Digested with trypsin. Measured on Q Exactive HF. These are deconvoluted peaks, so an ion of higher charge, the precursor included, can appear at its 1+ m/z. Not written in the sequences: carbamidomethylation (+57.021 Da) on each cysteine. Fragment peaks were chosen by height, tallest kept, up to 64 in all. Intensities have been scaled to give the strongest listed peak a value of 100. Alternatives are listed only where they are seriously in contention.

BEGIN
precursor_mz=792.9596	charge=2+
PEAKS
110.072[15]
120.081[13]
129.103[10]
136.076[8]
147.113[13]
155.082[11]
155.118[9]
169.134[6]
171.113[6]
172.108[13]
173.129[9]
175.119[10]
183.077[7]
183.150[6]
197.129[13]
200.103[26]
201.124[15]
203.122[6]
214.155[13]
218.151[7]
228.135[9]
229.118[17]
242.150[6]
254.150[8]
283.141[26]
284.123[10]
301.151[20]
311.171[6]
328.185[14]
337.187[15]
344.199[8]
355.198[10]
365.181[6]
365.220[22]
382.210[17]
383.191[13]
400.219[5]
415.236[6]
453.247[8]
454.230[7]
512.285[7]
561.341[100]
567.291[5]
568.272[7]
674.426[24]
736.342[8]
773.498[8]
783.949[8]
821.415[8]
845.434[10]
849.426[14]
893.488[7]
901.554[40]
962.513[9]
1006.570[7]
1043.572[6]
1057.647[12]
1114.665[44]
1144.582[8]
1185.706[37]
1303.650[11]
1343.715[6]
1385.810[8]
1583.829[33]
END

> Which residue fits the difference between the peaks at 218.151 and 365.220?
A difference of 147.069 is observed; it matches phenylalanine (F), residue mass 147.068.

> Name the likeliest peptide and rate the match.
* QATVAGGVGAVLPVFAK 99%

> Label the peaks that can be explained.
{"y1+ +K": 147.113, "y2+ +A": 218.151, "y3+ +F": 365.220, "y5+ +PV": 561.341, "y6+ +L": 674.426, "y7+ +V": 773.498, "y9+ +GA": 901.554, "y11+ +GV": 1057.647, "y12+ +G": 1114.665, "y13+ +A": 1185.706, "y15+ +TV": 1385.810, "b2+ +QA": 200.103, "b3+ +T": 301.151, "b4+ +V": 400.219, "y1-H2O+": 129.103, "y2-NH3+": 201.124, "b2-NH3+": 183.077, "b3-H2O+": 283.141, "b3-NH3+": 284.123, "b4-H2O+": 382.210, "b4-NH3+": 383.191, "b5-H2O+": 453.247, "b5-NH3+": 454.230, "b7-H2O+": 567.291, "b7-NH3+": 568.272, "b11-H2O+": 893.488, "b12-H2O+": 1006.570, "a2+": 172.108, "precursor-H2O++": 783.949, "internal PV-CO": 169.134, "internal VA": 171.113, "internal PV": 197.129, "internal VAG": 228.135, "internal PVF": 344.199, "internal PVFA": 415.236, "imm. F": 120.081}

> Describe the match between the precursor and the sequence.
Expected m/z 792.9590; deviation +0.7 ppm.

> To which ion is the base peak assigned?
m/z 561.341 is identified as y5+, representing the last 5 residues (PVFAK), charge 1+.

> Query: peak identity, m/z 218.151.
The m/z 218.151 peak is y2+, meaning the last 2 residues (AK), charge 1+.

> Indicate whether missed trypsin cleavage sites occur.
No missed cleavages.